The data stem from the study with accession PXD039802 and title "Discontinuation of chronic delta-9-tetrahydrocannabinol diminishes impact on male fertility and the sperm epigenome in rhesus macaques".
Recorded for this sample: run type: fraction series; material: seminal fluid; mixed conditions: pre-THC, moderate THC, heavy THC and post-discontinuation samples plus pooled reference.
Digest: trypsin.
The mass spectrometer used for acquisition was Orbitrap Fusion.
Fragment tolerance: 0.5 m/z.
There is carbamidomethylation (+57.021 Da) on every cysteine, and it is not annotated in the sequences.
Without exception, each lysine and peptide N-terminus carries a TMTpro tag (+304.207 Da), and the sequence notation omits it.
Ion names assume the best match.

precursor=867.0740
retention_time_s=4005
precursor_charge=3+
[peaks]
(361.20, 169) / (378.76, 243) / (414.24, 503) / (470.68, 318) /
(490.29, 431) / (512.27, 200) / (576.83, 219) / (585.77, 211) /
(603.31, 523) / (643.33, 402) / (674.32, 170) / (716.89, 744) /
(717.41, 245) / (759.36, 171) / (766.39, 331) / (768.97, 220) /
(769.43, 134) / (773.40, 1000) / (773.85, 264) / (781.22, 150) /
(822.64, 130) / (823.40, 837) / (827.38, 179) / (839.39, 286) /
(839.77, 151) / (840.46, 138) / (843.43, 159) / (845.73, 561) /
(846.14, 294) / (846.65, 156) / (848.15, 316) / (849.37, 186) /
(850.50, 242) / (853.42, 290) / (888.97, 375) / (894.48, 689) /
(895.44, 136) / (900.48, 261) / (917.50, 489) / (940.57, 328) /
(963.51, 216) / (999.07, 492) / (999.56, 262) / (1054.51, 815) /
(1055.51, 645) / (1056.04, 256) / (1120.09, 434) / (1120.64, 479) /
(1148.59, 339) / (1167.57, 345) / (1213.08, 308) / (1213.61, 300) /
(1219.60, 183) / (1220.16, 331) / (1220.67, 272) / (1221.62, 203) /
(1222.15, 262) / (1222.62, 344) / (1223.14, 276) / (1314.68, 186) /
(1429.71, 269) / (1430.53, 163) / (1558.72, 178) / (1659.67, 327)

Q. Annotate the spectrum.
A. [(361.20, "y3+"), (603.31, "y5+"), (766.39, "y6+"), (823.40, "y7+"), (894.48, "y8+"), (1054.51, "y9+"), (1167.57, "y10+"), (1314.68, "y11+"), (1429.71, "y12+"), (1558.72, "y13+"), (1659.67, "y14+"), (378.76, "b5++"), (827.38, "b6+"), (414.24, "b6++"), (940.57, "b7+"), (470.68, "b7++"), (585.77, "b9++"), (643.33, "b10++"), (716.89, "b11++"), (773.40, "b12++"), (853.42, "b13++"), (888.97, "b14++"), (917.50, "b15++"), (999.07, "b16++"), (1148.59, "b19++"), (1213.08, "b20++"), (490.29, "y4+ or b3+"), (895.44, "y8+ iso1"), (1430.53, "y12+ iso1")]

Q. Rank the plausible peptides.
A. {"GAGHEAITEDM(+15.99)LCAGYLEGER": 0.99}

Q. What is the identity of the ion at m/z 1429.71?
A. That peak, m/z 1429.71, is y12+: the last 12 residues (DMLCAGYLEGER), charge 1+.

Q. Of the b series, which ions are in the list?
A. b5, b6, b7, b9, b10, b11, b12, b13, b14, b15, b16, b19 and b20.

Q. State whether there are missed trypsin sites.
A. Zero missed sites.

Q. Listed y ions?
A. y3, y5, y6, y7, y8, y9, y10, y11, y12, y13 and y14.